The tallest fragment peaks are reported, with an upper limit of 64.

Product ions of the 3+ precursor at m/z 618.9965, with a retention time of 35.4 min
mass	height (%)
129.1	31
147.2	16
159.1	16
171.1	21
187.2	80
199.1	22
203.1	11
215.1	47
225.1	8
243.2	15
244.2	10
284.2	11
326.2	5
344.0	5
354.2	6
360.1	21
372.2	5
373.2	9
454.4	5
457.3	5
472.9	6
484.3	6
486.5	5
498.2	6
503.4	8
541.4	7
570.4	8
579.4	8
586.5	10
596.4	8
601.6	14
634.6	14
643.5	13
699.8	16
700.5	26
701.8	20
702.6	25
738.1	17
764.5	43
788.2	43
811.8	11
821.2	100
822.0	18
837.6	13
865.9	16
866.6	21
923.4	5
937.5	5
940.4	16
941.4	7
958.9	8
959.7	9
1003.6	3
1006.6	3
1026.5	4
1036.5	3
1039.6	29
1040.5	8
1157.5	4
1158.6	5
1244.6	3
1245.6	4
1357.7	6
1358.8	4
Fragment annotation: 147.2 -> y1 | 284.2 -> y2 | 199.1 -> y3²⁺ | 1026.5 -> y8 | 1157.5 -> y9 | 643.5 -> y10²⁺ | 699.8 -> y11²⁺ | 764.5 -> y12²⁺ | 821.2 -> y13²⁺ | 215.1 -> b2 | 457.3 -> b4 | 129.1 -> y1-H2O | 634.6 -> y10-H2O²⁺ | 940.4 -> b8-H2O | 187.2 -> a2
Assignment: TLLELQMESERQLHK
Assignment confidence: 0.99
Bonds covered: 9 of 14
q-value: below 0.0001
Protein match: GRB10-interacting GYF protein 1 (Gigyf1, Q99MR1)

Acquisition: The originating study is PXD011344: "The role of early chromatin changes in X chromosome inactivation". Organism: Mus musculus. Sample details: strain: TX1072 female embryonic stem cell line or derived clone; material: embryonic stem cell nuclear extract; extract: anti-FLAG immunoprecipitation, on-bead digest. Protease for the digest: trypsin. Mass spectrometer Orbitrap Fusion, fragmentation HCD. MS2 resolution: low (0.5 m/z tolerance).